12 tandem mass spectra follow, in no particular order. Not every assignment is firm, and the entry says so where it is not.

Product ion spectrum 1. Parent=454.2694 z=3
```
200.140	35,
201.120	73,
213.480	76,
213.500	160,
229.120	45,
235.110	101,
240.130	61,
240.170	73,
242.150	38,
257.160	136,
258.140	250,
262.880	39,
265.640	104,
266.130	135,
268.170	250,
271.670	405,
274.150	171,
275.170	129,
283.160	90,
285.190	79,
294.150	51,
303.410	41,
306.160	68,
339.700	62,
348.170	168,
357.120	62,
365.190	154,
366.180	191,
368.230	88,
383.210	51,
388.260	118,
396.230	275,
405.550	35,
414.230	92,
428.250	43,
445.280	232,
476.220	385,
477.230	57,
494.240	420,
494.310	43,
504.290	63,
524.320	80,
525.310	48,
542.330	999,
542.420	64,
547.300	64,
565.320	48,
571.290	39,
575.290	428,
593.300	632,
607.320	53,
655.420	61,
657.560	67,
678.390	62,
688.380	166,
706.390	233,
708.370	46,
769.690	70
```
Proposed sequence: EVHQVLLPGLQK
Match confidence: confident
Peak labels: 275.170 = y2; 388.260 = y3; 445.280 = y4; 542.330 = y5; 271.670 = y5^2+; 655.420 = y6; 229.120 = b2; 366.180 = b3; 494.240 = b4; 593.300 = b5; 706.390 = b6; 428.250 = y4-17; 525.310 = y5-17; 348.170 = b3-18; 476.220 = b4-18; 575.290 = b5-18; 688.380 = b6-18; 242.150 = internal LQ; 268.170 = internal LPG; 396.230 = internal PGLQ

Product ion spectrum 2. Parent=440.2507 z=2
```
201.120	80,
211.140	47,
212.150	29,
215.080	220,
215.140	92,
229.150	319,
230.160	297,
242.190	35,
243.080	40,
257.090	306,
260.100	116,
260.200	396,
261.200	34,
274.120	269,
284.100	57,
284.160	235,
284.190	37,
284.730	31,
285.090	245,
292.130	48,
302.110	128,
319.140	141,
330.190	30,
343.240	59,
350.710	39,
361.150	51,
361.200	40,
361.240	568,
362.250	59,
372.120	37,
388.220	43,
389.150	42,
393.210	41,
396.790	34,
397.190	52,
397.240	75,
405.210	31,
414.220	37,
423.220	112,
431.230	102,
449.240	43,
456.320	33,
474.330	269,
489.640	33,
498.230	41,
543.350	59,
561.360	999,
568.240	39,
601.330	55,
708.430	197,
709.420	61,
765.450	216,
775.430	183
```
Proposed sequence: NGFSITLK
Match confidence: confident
Peak labels: 260.200 = y2; 361.240 = y3; 474.330 = y4; 561.360 = y5; 708.430 = y6; 765.450 = y7; 319.140 = b3; 456.320 = y4-18; 543.350 = y5-18; 302.110 = b3-17; 389.150 = b4-17; 215.140 = internal IT; 274.120 = internal GFS-18; 292.130 = internal GFS; 405.210 = internal GFSI; 449.240 = internal FSIT

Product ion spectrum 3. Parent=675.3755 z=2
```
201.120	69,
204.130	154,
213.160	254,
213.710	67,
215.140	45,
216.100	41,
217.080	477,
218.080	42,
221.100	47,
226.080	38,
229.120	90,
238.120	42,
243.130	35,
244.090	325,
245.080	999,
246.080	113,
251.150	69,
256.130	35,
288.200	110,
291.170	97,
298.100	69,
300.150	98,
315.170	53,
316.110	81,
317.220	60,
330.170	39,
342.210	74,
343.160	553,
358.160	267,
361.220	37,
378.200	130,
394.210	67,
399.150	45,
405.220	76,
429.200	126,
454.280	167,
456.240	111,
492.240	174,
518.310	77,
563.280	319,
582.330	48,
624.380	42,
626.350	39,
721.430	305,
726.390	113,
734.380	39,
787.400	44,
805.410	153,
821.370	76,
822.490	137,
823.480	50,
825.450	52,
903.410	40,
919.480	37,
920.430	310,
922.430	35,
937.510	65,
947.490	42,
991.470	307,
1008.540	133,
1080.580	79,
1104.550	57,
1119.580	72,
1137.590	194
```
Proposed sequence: IVEADTPGIHIGK
Match confidence: confident
Peak labels: 317.220 = y3; 454.280 = y4; 624.380 = y6; 721.430 = y7; 361.220 = y7^2+; 822.490 = y8; 937.510 = y9; 1008.540 = y10; 1137.590 = y11; 213.160 = b2; 1119.580 = y11-18

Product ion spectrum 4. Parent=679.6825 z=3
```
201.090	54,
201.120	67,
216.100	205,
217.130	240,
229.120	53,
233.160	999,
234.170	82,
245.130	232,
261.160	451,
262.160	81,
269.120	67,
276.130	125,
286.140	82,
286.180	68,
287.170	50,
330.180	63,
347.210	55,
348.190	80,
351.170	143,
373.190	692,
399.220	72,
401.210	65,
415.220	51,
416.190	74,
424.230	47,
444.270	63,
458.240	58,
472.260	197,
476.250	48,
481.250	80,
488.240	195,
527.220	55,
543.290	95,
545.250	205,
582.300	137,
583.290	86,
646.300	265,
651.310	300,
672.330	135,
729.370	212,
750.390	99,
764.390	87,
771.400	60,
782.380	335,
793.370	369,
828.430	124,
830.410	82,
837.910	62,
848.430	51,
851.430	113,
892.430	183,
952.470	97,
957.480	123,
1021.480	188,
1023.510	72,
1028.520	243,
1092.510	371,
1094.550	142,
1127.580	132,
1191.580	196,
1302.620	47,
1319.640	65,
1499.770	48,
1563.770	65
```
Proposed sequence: SVVEPGNFIAATSLYSPER
Match confidence: probable
Peak labels: 401.210 = y3; 488.240 = y4; 651.310 = y5; 764.390 = y6; 851.430 = y7; 952.470 = y8; 1023.510 = y9; 1094.550 = y10; 286.180 = b3; 415.220 = b4; 830.410 = b8

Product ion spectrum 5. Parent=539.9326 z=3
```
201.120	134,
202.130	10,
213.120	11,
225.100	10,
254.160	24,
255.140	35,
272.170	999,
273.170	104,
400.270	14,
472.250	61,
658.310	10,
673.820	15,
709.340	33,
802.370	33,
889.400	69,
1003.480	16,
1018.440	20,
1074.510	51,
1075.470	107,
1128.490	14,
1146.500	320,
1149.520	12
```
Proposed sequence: TVAGESGSADTVRDPR
Match confidence: possible
Peak labels: 272.170 = y2; 709.340 = y14^2+; 201.120 = b2; 1075.470 = b12; 673.820 = b14^2+; 254.160 = y2-18; 255.140 = y2-17; 472.250 = internal DTVR

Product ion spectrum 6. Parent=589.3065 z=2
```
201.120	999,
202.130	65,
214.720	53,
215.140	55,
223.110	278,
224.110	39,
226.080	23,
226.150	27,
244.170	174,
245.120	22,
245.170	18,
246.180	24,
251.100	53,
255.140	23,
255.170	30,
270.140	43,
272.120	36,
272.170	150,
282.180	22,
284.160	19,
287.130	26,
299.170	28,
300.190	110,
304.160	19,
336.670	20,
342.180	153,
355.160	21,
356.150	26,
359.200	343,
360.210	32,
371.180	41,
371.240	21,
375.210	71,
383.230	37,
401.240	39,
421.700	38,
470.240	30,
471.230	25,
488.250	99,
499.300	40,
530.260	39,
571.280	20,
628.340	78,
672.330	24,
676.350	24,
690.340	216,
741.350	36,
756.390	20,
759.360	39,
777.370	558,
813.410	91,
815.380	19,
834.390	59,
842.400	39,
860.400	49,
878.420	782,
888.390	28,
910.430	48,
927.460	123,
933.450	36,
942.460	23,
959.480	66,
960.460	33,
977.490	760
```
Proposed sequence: TVVTSTTEPSR
Match confidence: confident
Peak labels: 359.200 = y3; 488.250 = y4; 690.340 = y6; 777.370 = y7; 878.420 = y8; 977.490 = y9; 201.120 = b2; 300.190 = b3; 401.240 = b4; 245.120 = y2-17; 342.180 = y3-17; 470.240 = y4-18; 571.280 = y5-18; 672.330 = y6-18; 336.670 = y6-18^2+; 759.360 = y7-18; 860.400 = y8-18; 959.480 = y9-18; 960.460 = y9-17; 530.260 = y10-17^2+; 282.180 = b3-18; 383.230 = b4-18

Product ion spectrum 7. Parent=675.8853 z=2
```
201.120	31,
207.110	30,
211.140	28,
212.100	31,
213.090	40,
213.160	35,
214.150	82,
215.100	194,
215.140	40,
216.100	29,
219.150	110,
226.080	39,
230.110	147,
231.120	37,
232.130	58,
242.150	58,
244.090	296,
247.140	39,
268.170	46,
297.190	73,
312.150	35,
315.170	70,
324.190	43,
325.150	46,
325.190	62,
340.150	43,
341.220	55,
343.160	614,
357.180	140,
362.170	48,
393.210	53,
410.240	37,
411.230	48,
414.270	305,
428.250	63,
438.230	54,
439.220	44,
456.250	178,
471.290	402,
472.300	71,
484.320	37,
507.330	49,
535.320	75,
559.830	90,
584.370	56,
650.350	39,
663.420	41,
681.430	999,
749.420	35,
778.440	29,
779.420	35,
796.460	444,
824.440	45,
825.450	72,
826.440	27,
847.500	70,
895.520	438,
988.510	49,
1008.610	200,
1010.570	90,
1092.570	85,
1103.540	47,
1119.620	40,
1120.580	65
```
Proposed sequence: VDQLVDPLGPGIK
Match confidence: confident
Peak labels: 414.270 = y4; 471.290 = y5; 584.370 = y6; 681.430 = y7; 341.220 = y7^2+; 796.460 = y8; 895.520 = y9; 1008.610 = y10; 215.100 = b2; 343.160 = b3; 456.250 = b4; 778.440 = y8-18; 779.420 = y8-17; 1119.620 = y11-17; 559.830 = y11-18^2+; 325.150 = b3-18; 438.230 = b4-18; 439.220 = b4-17; 315.170 = a3; 428.250 = a4; 213.160 = internal LV; 242.150 = internal QL; 244.090 = internal DQ; 535.320 = internal PLGPGI

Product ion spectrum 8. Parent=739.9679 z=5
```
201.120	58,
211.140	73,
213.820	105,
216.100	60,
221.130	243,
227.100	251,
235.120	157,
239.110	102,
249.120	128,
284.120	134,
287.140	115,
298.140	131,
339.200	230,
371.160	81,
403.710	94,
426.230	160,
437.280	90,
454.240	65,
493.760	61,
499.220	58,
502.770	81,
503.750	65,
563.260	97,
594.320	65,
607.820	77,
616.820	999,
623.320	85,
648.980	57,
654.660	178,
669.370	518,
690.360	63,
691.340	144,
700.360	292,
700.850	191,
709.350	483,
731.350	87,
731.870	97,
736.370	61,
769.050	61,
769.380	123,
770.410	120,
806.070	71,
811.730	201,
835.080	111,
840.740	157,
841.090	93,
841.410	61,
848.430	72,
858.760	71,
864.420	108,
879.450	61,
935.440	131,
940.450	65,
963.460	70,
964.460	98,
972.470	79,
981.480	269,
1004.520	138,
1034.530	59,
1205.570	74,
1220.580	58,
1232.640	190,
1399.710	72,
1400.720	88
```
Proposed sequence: AVPIQSPADPEASGATELPHEQAPGPGSPHTPASPAAR
Match confidence: probable
Peak labels: 669.370 = y7; 770.410 = y8; 454.240 = y9^2+; 1004.520 = y10; 502.770 = y10^2+; 623.320 = y13^2+; 1399.710 = y15; 700.360 = y15^2+; 864.420 = y18^2+; 981.480 = y20^2+; 654.660 = y20^3+; 769.050 = y23^3+; 811.730 = y25^3+; 840.740 = y26^3+; 879.450 = b9; 493.760 = y10-18^2+; 691.340 = y15-18^2+; 972.470 = y20-18^2+; 736.370 = p-18^5+; 298.140 = internal PEA; 339.200 = internal PIQ; 563.260 = internal PHEQA; 594.320 = internal PIQSPA; 769.380 = y23^3+ isotope; 1400.720 = y15 isotope

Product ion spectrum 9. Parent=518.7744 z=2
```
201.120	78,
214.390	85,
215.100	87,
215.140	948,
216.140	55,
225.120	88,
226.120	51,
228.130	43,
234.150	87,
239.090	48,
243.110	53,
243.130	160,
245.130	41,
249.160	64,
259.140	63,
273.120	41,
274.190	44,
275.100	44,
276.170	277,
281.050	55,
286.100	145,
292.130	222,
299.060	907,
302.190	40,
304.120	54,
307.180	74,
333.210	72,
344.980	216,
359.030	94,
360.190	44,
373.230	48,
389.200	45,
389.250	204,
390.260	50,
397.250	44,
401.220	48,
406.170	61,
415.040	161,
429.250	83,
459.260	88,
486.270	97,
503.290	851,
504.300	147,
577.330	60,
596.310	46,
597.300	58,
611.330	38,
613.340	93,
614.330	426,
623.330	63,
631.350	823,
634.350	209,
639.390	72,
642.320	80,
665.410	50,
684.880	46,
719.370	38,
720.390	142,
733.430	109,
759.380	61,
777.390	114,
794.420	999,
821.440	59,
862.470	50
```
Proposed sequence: ELYQNLTR
Match confidence: confident
Peak labels: 276.170 = y2; 389.250 = y3; 503.290 = y4; 631.350 = y5; 794.420 = y6; 243.130 = b2; 259.140 = y2-17; 486.270 = y4-17; 613.340 = y5-18; 614.330 = y5-17; 307.180 = y5-18^2+; 777.390 = y6-17; 389.200 = y6-17^2+; 225.120 = b2-18; 215.140 = a2; 243.110 = internal QN; 292.130 = internal YQ; 406.170 = internal YQN

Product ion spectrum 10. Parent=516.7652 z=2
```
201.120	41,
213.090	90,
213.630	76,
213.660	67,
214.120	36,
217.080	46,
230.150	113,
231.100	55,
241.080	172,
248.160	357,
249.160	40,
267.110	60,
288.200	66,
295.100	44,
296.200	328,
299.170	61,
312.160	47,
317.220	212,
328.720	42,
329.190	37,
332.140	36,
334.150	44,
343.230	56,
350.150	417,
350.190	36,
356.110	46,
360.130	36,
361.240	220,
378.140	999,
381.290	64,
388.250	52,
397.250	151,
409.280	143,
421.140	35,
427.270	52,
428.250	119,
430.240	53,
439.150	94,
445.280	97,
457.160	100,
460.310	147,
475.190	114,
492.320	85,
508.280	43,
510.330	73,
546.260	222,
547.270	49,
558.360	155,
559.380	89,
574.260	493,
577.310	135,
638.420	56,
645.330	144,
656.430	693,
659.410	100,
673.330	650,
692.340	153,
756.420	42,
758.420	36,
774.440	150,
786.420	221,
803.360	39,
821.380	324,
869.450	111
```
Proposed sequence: EEDTLQGLK
Match confidence: probable
Peak labels: 317.220 = y3; 445.280 = y4; 558.360 = y5; 659.410 = y6; 774.440 = y7; 427.270 = y4-18; 428.250 = y4-17; 756.420 = y7-18; 241.080 = b2-18; 356.110 = b3-18; 457.160 = b4-18; 231.100 = a2

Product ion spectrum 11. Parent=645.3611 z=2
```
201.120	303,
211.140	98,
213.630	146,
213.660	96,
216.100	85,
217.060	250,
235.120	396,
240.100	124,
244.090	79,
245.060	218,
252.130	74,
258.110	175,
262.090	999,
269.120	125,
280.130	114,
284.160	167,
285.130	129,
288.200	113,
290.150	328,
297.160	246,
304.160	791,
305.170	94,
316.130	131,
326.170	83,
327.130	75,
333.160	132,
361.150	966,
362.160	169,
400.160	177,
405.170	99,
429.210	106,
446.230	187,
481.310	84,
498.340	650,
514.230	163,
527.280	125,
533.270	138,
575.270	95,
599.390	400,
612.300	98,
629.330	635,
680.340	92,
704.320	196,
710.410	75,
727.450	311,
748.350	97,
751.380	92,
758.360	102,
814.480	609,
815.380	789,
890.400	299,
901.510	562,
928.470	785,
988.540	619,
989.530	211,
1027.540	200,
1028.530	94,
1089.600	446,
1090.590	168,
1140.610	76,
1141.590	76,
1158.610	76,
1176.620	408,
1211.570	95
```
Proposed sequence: ISTSSSQTPLLR
Match confidence: probable
Peak labels: 288.200 = y2; 498.340 = y4; 599.390 = y5; 727.450 = y6; 814.480 = y7; 901.510 = y8; 988.540 = y9; 1089.600 = y10; 1176.620 = y11; 201.120 = b2; 481.310 = y4-17; 710.410 = y6-17; 1158.610 = y11-18; 284.160 = b3-18

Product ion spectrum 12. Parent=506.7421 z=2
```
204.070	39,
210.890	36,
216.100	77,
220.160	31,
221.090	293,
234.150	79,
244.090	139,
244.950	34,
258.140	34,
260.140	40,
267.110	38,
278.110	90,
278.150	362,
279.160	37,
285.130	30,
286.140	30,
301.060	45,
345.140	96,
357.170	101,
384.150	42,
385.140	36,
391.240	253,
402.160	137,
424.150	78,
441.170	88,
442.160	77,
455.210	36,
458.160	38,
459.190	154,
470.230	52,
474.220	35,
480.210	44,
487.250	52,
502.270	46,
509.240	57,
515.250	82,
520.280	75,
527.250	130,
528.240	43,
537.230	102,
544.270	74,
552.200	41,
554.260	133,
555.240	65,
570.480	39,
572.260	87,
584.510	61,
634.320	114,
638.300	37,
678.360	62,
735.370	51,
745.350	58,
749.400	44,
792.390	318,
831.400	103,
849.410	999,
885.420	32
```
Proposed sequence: YGGTNEIMK
Match confidence: confident
Peak labels: 278.150 = y2; 391.240 = y3; 520.280 = y4; 634.320 = y5; 735.370 = y6; 792.390 = y7; 849.410 = y8; 221.090 = b2; 278.110 = b3; 260.140 = y2-18; 502.270 = y4-18; 831.400 = y8-18; 244.090 = internal NE; 345.140 = internal TNE; 402.160 = internal GTNE

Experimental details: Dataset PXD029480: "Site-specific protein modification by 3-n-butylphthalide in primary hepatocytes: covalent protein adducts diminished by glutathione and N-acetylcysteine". Organism(s): Rattus norvegicus. The protein sample was treated with trypsin for digestion. Spectrometer: Q Exactive HF-X.